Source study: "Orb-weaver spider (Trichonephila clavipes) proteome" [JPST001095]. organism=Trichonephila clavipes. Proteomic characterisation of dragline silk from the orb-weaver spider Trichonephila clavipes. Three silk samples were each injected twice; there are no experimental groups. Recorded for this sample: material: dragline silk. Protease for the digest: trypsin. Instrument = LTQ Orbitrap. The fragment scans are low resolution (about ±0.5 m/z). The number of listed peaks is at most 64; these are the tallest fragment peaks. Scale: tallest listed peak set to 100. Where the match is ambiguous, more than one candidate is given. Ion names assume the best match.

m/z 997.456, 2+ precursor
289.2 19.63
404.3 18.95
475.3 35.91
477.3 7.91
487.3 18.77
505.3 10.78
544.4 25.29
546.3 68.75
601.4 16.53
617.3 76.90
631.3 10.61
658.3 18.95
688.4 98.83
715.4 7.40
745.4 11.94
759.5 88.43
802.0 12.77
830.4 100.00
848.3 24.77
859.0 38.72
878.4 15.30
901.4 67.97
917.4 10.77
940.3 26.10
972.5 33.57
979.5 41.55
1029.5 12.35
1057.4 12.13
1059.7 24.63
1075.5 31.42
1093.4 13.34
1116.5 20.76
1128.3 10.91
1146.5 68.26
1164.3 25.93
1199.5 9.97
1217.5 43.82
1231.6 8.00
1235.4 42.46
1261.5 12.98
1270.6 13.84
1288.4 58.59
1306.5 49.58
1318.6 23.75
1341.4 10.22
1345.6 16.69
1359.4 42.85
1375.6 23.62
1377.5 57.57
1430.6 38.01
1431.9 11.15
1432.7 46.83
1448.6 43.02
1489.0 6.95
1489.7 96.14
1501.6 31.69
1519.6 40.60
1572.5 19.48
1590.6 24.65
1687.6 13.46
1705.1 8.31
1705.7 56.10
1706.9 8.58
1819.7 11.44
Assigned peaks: 289.2 is y3 | 404.3 is y4 | 475.3 is y5 | 546.3 is y6 | 617.3 is y7 | 759.5 is y9 | 830.4 is y10 | 901.4 is y11 | 972.5 is y12 | 1059.7 is y13 | 1146.5 is y14 | 1261.5 is y15 | 631.3 is y15^2 | 1318.6 is y16 | 1375.6 is y17 | 1432.7 is y18 | 1489.7 is y19 | 745.4 is y19^2 | 802.0 is y20^2 | 859.0 is y22^2 | 940.3 is y23^2 | 505.3 is b6 | 848.3 is b11 | 1093.4 is b14 | 1164.3 is b15 | 1235.4 is b16 | 1306.5 is b17 | 1377.5 is b18 | 1448.6 is b19 | 1519.6 is b20 | 1705.7 is b22 | 1819.7 is b24 | 487.3 is b6-H2O | 601.4 is b8-H2O | 658.3 is b9-H2O | 715.4 is b10-H2O | 917.4 is b12-H2O | 1075.5 is b14-H2O | 1217.5 is b16-H2O | 1430.6 is b19-H2O | 1687.6 is b22-H2O | 477.3 is a6 | 688.4 is y8 or y17^2 | 1706.9 is b22 iso1
Peptide candidates:
#1 GGYGGLGGGGDSSAAAAAAAADGGR [confident, 99%]
Theoretical neutral mass: 1992.8886 Da
Intensity explained: 80%
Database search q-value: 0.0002
Observed mass: 1992.897 Da
Order not shown by the fragments: none